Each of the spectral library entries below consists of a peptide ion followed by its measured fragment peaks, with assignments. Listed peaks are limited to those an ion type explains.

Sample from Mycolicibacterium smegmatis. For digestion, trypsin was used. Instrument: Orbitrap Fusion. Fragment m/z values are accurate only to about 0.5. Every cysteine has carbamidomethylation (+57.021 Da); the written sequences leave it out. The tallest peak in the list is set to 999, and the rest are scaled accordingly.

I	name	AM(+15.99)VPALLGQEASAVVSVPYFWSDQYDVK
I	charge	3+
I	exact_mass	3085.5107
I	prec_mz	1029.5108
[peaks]
129.0 -- 348 "y1-H2O"
136.0 -- 227 "imm(Y)"
147.1 -- 187 "y1"
159.0 -- 214 "imm(W)"
201.1 -- 337 "b2-H2O"
219.1 -- 999 "b2"
246.1 -- 202 "y2"
318.2 -- 886 "b3"
361.2 -- 195 "y3"
387.2 -- 212 "a4"
549.3 -- 343 "b11(2+)"
599.3 -- 480 "b6"
712.5 -- 573 "b7"
713.3 -- 203 "b7 13C"
724.6 -- 436 "y11(2+)"
854.4 -- 534 "y7"
855.4 -- 341 "y7 13C"
897.5 -- 221 "b9"
1040.5 -- 290 "y8"
1187.5 -- 310 "y9"
1188.5 -- 281 "y9 13C"
1255.6 -- 280 "b13"
1447.6 -- 193 "y11"
Est. probability: 0.99

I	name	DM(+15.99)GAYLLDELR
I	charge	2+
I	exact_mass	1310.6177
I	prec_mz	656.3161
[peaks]
136.1 -- 409 "imm(Y)"
157.1 -- 154 "y1-H2O"
175.2 -- 483 "y1"
245.1 -- 184 "b2-H2O"
263.1 -- 735 "b2"
288.2 -- 348 "y2"
320.1 -- 699 "b3"
391.1 -- 258 "b4"
399.3 -- 308 "y3-H2O"
417.3 -- 311 "y3"
532.3 -- 372 "y4"
645.4 -- 471 "y5"
646.2 -- 185 "y5 13C"
758.5 -- 747 "y6"
759.7 -- 212 "y6 13C"
921.6 -- 999 "y7"
922.5 -- 210 "y7 13C"
992.6 -- 263 "y8"
993.6 -- 150 "y8 13C"
1049.5 -- 937 "y9"
1050.4 -- 434 "y9 13C"
Est. probability: 0.99

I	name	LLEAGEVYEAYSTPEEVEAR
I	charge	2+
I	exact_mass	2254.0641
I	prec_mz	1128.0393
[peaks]
136.0 -- 178 "imm(Y)"
158.1 -- 181 "y1-NH3"
175.1 -- 775 "y1"
199.2 -- 488 "a2"
227.2 -- 707 "b2"
246.2 -- 509 "y2"
356.3 -- 502 "b3"
474.3 -- 524 "y4"
475.4 -- 201 "y4 13C"
603.4 -- 242 "y5"
613.3 -- 594 "b6"
712.3 -- 130 "b7"
732.4 -- 130 "y6"
829.4 -- 999 "y7"
830.3 -- 175 "y7 13C"
875.5 -- 117 "b8"
930.4 -- 308 "y8"
1017.6 -- 891 "y9"
1180.6 -- 753 "y10"
1181.6 -- 217 "y10 13C"
1220.6 -- 84 "b11-H2O"
1251.7 -- 755 "y11"
1252.6 -- 187 "y11 13C"
1380.6 -- 763 "y12"
1381.5 -- 128 "y12 13C"
Est. probability: 0.99

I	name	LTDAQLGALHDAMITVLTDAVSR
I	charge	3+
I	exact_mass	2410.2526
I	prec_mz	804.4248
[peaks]
175.1 -- 533 "y1"
187.1 -- 811 "a2"
197.2 -- 189 "b2-H2O"
215.2 -- 504 "b2"
330.1 -- 468 "b3"
401.1 -- 246 "b4"
432.4 -- 801 "y4"
433.2 -- 292 "y4 13C"
547.2 -- 341 "y5"
559.5 -- 253 "b11-H2O(2+)"
648.4 -- 733 "y6"
649.4 -- 340 "y6 13C"
696.3 -- 203 "y13(2+)"
761.4 -- 999 "y7"
762.5 -- 635 "y7 13C"
764.8 -- 451 "y14(2+)"
860.6 -- 608 "y8"
861.6 -- 292 "y8 13C"
885.7 -- 217 "y17(2+)"
961.5 -- 796 "y9"
962.5 -- 345 "y9 13C"
992.6 -- 295 "a10"
1074.6 -- 271 "y10"
1205.8 -- 225 "y11"
1206.7 -- 269 "b12"
1391.7 -- 205 "y13"
Est. probability: 0.99